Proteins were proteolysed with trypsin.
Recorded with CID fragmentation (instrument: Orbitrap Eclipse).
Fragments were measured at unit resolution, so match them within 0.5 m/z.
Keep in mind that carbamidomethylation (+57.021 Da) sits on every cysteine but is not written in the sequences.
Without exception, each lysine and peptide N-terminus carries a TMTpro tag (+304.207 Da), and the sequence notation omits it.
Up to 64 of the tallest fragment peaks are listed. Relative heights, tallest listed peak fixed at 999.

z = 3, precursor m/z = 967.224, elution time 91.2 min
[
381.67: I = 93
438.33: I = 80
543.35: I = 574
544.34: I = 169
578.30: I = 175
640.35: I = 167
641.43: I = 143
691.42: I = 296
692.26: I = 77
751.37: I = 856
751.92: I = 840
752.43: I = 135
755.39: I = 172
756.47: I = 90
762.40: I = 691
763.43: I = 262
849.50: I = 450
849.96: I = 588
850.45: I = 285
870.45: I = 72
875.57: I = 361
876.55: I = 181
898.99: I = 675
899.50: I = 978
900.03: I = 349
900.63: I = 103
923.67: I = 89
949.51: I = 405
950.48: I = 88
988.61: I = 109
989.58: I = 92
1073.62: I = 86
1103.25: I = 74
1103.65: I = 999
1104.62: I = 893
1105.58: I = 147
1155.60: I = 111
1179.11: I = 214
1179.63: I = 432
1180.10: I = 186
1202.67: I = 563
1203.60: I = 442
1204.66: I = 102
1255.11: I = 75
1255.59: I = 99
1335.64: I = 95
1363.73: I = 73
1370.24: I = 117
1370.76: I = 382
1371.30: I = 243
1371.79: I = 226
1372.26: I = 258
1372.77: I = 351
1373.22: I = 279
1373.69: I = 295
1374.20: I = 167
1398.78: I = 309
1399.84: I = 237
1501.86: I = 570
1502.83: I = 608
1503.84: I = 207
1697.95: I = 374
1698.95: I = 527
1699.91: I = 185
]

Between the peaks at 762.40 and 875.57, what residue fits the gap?
A gap of 113.17 fits leucine or isoleucine (L/I), residue mass 113.08.

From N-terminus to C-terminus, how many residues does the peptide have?
Residue count: 22.

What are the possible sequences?
SGELALLDVPVPGCKPDGVLVR
Certainty: almost certain
Also possible: none in contention

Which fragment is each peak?
- 381.67: b5 2+
- 438.33: b6 2+
- 543.35: y5
- 544.34: y5 M+1
- 578.30: b3
- 640.35: y6-H2O
- 691.42: b4
- 692.26: b4 M+1
- 751.37: y11 2+
- 755.39: y7
- 756.47: y7 M+1
- 762.40: b5
- 763.43: b5 M+1
- 849.96: y13 2+
- 875.57: b6
- 876.55: b6 M+1
- 899.50: y14 2+
- 988.61: b7
- 1103.65: b8
- 1179.63: b17 2+
- 1202.67: b9
- 1203.60: b9 M+1
- 1255.11: y21 2+
- 1363.73: b21 2+
- 1398.78: b11
- 1399.84: b11 M+1
- 1501.86: y11
- 1502.83: y11 M+1
- 1697.95: y13

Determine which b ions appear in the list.
b3, b4, b5, b6, b7, b8, b9, b11, b17 and b21.